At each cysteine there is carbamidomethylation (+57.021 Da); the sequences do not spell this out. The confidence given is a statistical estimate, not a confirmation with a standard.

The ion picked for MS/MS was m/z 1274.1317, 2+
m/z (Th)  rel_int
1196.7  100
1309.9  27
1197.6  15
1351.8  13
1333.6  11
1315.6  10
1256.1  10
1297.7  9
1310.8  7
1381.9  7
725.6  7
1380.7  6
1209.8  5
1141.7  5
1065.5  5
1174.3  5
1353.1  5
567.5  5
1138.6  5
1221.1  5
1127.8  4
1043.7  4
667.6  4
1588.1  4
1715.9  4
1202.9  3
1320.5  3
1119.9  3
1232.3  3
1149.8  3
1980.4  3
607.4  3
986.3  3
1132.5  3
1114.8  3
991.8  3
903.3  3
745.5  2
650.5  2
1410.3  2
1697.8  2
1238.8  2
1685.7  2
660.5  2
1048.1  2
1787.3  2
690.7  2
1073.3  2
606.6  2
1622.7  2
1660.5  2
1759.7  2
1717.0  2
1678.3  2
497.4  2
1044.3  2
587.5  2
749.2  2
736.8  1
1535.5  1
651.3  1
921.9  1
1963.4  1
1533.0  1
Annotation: 1196.7: y(11), 1309.9: y(12), 1197.6: y(11) isotope, 1351.8: b(14), 1333.6: b(14)-H2O, 1310.8: y(12) isotope, 725.6: y(6), 1380.7: y(13), 567.5: y(4), 1043.7: y(20) 2+, 1715.9: y(16), 1149.8: b(12)-H2O, 650.5: y(5)-H2O, 1697.8: y(16)-H2O, 1238.8: b(13), 660.5: b(7), 1717.0: y(16) isotope
Matches:
1. STATTPTATSFTAIPSSSLGTTW(+3.99)TR	very low, 35%

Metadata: The biological source of the sample is Homo sapiens. Recorded for this sample: strain: MCF-7; material: cells; extract: immunoprecipitate, in-gel trypsin digest. Digestion enzyme: trypsin. Expect fragment mass errors of up to 0.5 m/z.